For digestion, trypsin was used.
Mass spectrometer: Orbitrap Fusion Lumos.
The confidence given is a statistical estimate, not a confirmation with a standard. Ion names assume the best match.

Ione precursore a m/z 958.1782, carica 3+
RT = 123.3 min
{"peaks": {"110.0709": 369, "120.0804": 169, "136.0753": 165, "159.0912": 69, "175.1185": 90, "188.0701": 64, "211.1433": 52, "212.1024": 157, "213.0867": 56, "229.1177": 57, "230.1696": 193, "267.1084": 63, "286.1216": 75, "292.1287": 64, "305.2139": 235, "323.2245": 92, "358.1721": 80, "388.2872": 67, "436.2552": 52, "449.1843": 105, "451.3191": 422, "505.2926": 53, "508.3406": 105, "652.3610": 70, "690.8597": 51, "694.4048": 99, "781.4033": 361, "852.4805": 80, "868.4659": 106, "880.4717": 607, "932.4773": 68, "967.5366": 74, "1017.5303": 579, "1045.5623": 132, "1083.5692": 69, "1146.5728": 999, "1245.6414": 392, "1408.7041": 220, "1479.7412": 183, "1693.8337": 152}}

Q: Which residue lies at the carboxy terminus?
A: Residue: lysine (K).

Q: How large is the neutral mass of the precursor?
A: It is 2871.513 Da, since (m/z − 1.00728) × 3 gives that value.

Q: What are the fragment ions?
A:
ion	m/z
y1	451.32
y2	508.34
y4	694.40
y6	868.47
y7	967.54
b2	505.29
b3	652.36
b4	781.40
b5	880.47
b6	1017.53
b7	1146.57
b8	1245.64
b9	1408.70
b10	1479.74
b12	1693.83
a5	852.48
int. EV	229.12
int. HE	267.11
H immonium	110.07
F immonium	120.08
Y immonium	136.08
tag ion	305.21

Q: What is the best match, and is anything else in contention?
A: {"(tmtpro)-AEFEVHEVYAVDVLVSSGEGK(tmtpro)": "99%"}